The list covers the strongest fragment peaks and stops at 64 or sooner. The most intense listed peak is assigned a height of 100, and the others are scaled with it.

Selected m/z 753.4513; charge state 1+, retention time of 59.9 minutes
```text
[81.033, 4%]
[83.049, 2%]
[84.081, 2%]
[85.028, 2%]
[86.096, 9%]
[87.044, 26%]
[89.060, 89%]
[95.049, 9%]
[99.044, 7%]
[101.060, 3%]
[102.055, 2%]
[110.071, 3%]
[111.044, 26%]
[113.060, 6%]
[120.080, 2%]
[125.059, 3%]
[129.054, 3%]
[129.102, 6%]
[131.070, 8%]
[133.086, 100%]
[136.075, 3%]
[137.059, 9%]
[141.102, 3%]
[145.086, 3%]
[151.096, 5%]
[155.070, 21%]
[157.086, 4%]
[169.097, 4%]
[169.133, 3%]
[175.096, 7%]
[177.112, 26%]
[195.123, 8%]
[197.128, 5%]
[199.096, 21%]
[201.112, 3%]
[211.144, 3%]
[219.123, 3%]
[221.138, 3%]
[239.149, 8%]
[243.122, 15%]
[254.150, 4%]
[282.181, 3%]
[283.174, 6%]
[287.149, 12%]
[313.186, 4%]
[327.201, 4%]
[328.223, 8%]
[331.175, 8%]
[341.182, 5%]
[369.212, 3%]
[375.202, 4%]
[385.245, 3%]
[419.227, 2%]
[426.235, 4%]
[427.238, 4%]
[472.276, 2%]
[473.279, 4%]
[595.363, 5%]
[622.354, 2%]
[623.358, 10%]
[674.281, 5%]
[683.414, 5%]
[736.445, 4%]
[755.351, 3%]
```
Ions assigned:
| m/z | ion |
|---|---|
| 328.223 | y3 |
| 385.245 | y4 |
| 472.276 | y5 |
| 169.097 | b2 |
| 282.181 | b3 |
| 369.212 | b4 |
| 426.235 | b5 |
| 622.354 | b7 |
| 141.102 | a2 |
| 86.096 | imm L/I |
Candidates, best first:
- APLSGPVL (prob. 90%)
Modifications: none | Chemical formula: C35H60N8O10 | Matched intensity: 7% | Cleavages seen: 5 of 7 | Organism: Homo sapiens | Observed mass: 752.444 Da

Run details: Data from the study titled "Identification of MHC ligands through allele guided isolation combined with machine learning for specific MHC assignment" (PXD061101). Organism of origin: Homo sapiens. Sample details: strain: LP-1; material: cell line MHC class I immunopeptides; extract: 20% acetonitrile C18 elution. No protease was added before measurement. Mass spectrometer: Q Exactive. Fragmentation method: HCD.